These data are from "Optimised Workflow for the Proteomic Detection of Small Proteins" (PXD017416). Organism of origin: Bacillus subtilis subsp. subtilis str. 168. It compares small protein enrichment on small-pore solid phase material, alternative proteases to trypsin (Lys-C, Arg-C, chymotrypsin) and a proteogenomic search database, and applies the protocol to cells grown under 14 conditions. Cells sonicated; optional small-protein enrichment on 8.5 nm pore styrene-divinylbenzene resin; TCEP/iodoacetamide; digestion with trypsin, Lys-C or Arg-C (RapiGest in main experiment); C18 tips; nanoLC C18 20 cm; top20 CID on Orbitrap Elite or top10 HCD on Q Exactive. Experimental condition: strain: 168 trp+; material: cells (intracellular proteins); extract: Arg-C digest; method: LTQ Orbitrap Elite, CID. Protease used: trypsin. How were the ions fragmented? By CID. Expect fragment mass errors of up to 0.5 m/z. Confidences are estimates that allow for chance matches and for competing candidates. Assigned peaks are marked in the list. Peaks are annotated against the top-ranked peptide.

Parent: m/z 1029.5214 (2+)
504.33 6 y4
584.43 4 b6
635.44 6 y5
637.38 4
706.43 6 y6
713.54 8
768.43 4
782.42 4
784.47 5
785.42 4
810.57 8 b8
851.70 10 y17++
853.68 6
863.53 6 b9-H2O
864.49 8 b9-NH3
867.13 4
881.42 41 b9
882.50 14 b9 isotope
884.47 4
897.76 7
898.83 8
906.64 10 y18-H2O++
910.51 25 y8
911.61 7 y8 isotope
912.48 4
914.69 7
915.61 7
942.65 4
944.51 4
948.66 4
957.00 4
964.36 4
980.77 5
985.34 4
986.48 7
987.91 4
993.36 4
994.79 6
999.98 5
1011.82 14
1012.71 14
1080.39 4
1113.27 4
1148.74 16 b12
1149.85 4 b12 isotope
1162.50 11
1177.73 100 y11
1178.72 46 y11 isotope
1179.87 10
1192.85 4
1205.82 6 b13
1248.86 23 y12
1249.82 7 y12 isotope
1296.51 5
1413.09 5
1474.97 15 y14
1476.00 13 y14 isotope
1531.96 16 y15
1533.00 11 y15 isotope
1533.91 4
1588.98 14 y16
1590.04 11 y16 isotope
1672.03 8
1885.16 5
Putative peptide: VEQIGGPEAPGIGFAMSIER
Probability correct: 0.99
PTMs: none; Calculated monoisotopic mass: 2057.0252 Da; Cleavages seen: 11 of 19; Protein: Histidine--tRNA ligase (hisS, O32039); Cleavage: one end was not made by the enzyme; Order taken from the database: V1-Q3, P7-E8, P10-I12, S17-R20